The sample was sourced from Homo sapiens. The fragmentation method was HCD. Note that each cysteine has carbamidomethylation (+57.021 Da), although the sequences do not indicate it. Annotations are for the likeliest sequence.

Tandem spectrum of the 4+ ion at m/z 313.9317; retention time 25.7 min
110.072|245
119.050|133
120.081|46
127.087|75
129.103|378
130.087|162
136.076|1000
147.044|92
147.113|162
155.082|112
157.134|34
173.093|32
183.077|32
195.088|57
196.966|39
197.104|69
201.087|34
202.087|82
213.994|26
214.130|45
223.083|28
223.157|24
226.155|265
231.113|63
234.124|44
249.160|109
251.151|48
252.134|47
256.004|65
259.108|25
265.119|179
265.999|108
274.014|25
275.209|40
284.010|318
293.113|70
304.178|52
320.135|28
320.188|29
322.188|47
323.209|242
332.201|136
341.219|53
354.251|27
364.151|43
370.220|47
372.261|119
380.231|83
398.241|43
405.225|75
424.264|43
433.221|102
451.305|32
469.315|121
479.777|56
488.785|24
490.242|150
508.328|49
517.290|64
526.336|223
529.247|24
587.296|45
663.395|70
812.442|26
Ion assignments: 147.113: y1 +K | 275.209: y2 +K | 372.261: y3 +P | 469.315: y4 +P | 526.336: y5 +G | 663.395: y6 +H | 332.201: y6^2 | 424.264: y8^2 +AL | 488.785: y9^2 +E | 129.103: y1-18 | 130.087: y1-17 | 354.251: y3-18 | 451.305: y4-18 | 380.231: y7-17^2 | 479.777: y9-18^2 | 249.160: a2 | 127.087: int(GP-28) | 155.082: int(GP) | 173.093: int(EA-28) | 183.077: int(EA-18) | 195.088: int(HG) | 201.087: int(EA) | 223.157: int(LH-28) | 226.155: int(PK) | 251.151: int(LH) | 252.134: int(GPP) | 265.119: int(YE-28) | 293.113: int(YE) | 322.188: int(ALH) | 323.209: int(PPK) | 364.151: int(YEA) | 405.225: int(LHGP) | 110.072: immonium H | 136.076: immonium Y
Peptide: LYEALHGPPKK (99%)
Chemical formula: C59H93N15O15
Calculated mass: 1251.6976 Da
Precursor error: +0.1 ppm
Protein's organism: Homo sapiens
Order not shown by the fragments: L1-Y2, A4-L5